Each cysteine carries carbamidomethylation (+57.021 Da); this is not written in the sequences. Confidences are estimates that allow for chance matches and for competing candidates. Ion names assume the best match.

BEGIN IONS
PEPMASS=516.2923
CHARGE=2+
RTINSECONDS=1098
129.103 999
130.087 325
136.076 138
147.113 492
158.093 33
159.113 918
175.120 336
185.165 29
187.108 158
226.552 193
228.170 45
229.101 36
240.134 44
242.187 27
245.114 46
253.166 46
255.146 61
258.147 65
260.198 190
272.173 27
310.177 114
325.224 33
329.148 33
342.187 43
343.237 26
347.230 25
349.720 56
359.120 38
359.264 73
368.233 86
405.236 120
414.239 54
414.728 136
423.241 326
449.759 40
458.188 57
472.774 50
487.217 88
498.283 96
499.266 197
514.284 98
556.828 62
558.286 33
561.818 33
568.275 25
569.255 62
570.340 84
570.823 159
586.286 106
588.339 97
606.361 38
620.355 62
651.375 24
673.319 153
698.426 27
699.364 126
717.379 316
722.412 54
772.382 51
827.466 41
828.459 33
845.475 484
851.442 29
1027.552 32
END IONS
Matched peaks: y1 147.11, y2 260.20, y3 359.26, y5 588.34, y6 717.38, y7 845.48, y7++ 423.24, y8++ 472.77, b2 187.11, b5 558.29, b6 673.32, b7 772.38, y1-H2O 129.10, y1-NH3 130.09, y2-H2O 242.19, y6-H2O 699.36, y7-H2O 827.47, y7-H2O++ 414.24, y7-NH3++ 414.73, a2 159.11, internal VK 228.17, internal KE-H2O 240.13, internal KE 258.15, internal NDV 329.15, internal END 359.12, internal ENDV 458.19, internal KEND 487.22
Proposed peptide: SVKENDVLK [99%]
Elemental formula: C44H78N12O16
Monoisotopic mass: 1030.5659 Da
Precursor error: +4.0 ppm
Intensity explained: 67%
Cleavages seen: 8 of 8
From protein: Diguanylate cyclase (GGDEF) domain-containing protein (Ferpe_1566, H9UDP0)
Neutral mass: 1030.570 Da
Order not fixed by the main ion series: none

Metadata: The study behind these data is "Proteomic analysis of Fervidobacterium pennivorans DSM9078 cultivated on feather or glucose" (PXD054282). The sample analysed here came from Fervidobacterium pennivorans DSM 9078. Conditions of this sample: strain: DSM 9078; genome: CP003260. Proteolysis was carried out with trypsin. Source instrument: Orbitrap Exploris 480.